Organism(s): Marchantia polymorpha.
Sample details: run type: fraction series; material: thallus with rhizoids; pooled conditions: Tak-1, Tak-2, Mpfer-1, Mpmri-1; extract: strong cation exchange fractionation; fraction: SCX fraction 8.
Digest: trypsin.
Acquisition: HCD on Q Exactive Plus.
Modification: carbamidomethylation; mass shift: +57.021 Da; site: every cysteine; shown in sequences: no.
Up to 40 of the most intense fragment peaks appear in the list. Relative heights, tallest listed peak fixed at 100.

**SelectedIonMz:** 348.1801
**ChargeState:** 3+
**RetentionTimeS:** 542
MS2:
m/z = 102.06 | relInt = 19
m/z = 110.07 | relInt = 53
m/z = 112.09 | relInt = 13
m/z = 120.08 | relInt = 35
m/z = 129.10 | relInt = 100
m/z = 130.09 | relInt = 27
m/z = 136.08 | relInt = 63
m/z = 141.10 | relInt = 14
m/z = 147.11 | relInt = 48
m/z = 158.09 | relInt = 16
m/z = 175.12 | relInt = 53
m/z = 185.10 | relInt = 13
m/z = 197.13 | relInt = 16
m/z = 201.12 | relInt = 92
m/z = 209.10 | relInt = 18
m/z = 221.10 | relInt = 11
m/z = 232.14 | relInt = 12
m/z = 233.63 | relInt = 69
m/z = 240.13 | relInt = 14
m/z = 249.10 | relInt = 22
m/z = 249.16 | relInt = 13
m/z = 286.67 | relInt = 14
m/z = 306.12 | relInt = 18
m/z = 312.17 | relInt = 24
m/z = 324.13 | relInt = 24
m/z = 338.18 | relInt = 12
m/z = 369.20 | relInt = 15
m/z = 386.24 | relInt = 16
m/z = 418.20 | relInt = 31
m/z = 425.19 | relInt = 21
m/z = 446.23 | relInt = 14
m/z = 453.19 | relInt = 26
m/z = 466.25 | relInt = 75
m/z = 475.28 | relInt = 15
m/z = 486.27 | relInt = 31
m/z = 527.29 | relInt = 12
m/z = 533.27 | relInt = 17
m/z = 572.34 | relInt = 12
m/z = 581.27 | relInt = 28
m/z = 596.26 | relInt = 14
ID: EHGFPAEKK (probable)
PTMs: none
Chemical formula: C47H71N13O14
Theoretical neutral mass: 1041.5243 Da
Error: -5.6 ppm
Matched intensity: 38%
Cleavages seen: 4 of 8
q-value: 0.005
Fragment matches: y1 +K 147.11, y4 +AEK 475.28, y5 +P 572.34, y5++ 286.67, b3 +EHG 324.13, y1-H2O 129.10, y1-NH3 130.09, y3-H2O 386.24, b2-H2O 249.10, b3-H2O 306.12, b4-H2O 453.19, a1 102.06, Imm-H 110.07, Imm-F 120.08